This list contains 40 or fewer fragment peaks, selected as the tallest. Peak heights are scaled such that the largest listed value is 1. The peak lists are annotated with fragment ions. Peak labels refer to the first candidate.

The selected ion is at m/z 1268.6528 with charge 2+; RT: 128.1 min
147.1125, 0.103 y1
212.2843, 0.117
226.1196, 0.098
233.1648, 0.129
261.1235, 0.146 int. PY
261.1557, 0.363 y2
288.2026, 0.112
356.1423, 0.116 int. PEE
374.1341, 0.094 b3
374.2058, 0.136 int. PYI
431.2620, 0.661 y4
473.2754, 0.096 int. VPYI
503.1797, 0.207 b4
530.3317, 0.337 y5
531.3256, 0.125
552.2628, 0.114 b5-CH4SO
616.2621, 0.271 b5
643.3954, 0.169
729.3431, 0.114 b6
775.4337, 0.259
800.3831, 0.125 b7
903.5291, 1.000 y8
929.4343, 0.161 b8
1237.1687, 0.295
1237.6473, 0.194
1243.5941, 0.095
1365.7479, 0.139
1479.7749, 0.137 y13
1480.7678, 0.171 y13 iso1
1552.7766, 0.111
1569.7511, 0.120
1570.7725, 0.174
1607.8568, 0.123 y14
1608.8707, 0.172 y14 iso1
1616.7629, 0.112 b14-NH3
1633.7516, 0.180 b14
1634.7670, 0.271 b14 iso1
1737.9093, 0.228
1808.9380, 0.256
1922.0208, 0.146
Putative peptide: M(+15.99)PEEILAEKDFNTVPYIVGINK (confidence 0.99)
Elemental formula: C115H182N26O36S; Theoretical neutral mass: 2535.2931 Da; Error: -0.8 ppm; Bond coverage: 12 of 21; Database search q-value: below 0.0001; Observed mass: 2535.291 Da; Stretches of unproven order: M1-E3, D10-V14, P15-I17, G19-I20

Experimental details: Material from Rattus norvegicus was analysed. The sample: strain: Sprague-Dawley; material: liver; treatment: disulfiram; dose: 100 mg/kg body weight; medium: standard diet; time: 12 weeks. The digesting enzyme was trypsin. The fragmentation method was HCD, and the measurements were made on Q Exactive.